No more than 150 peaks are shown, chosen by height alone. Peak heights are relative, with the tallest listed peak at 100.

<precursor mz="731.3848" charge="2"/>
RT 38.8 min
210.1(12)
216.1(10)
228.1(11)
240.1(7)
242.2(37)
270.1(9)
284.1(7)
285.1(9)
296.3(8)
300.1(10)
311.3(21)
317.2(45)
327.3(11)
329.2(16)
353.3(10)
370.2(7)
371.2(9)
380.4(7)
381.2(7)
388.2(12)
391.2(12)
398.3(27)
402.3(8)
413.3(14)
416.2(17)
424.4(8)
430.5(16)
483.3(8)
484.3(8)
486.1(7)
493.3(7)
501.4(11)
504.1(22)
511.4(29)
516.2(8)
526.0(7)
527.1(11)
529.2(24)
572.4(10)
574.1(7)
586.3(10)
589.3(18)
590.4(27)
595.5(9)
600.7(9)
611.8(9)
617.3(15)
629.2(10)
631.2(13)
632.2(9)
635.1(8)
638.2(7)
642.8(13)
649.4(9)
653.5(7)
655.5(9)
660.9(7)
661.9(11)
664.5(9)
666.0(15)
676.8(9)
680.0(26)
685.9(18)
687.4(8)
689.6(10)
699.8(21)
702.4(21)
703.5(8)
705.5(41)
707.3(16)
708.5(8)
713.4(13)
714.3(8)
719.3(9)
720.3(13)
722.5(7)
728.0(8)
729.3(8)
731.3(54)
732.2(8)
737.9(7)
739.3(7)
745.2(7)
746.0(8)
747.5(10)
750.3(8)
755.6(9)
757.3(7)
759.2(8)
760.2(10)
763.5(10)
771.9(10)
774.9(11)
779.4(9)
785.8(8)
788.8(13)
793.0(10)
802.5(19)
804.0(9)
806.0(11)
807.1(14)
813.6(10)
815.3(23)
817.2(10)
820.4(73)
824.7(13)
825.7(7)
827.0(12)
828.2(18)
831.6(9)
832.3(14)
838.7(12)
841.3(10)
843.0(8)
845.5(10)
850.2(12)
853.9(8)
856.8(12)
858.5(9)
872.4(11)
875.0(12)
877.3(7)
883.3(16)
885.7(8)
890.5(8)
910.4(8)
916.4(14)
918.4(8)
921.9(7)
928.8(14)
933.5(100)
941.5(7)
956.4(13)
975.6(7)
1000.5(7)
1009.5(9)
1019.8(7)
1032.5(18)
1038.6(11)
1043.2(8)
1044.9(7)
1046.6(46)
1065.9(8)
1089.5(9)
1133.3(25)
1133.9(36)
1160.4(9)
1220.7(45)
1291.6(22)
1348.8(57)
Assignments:
317.2 → y3 +KGL
430.5 → y4 +L
590.4 → y5 +C[+57.0215]
705.5 → y6 +D
820.4 → y7 +D
933.5 → y8 +L
1046.6 → y9 +L
1220.7 → y11 +SS
1291.6 → y12 +A
1348.8 → y13 +G
242.2 → b3 +IGA
329.2 → b4 +S
416.2 → b5 +S
757.3 → b8 +LLD
872.4 → b9 +D
1032.5 → b10 +C[+57.0215]
413.3 → y4-NH3
687.4 → y6-H2O
311.3 → b4-H2O
398.3 → b5-H2O
388.2 → a5
722.5 → p-H2O 2+
Candidates, best first:
1. IGASSLLDDC[+57.0215]LKGL: 99%
PTMs: carbamidomethylation on C10; Molecular formula: C62H108N16O22S; Precursor mass error: +0.4 ppm; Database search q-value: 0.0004; Taxon: Caenorhabditis elegans

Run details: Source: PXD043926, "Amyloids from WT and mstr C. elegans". Species sampled: Caenorhabditis elegans. Conditions of this sample: strain: N2; genotype: wild type; material: whole worms; time: young adult; extract: amyloid enrichment (water-recovered, NaCl-precipitated insoluble fraction). Protease for the digest: trypsin. Acquisition details: instrument Orbitrap Fusion Lumos, fragmentation HCD. The fragment scans are low resolution (about ±0.5 m/z).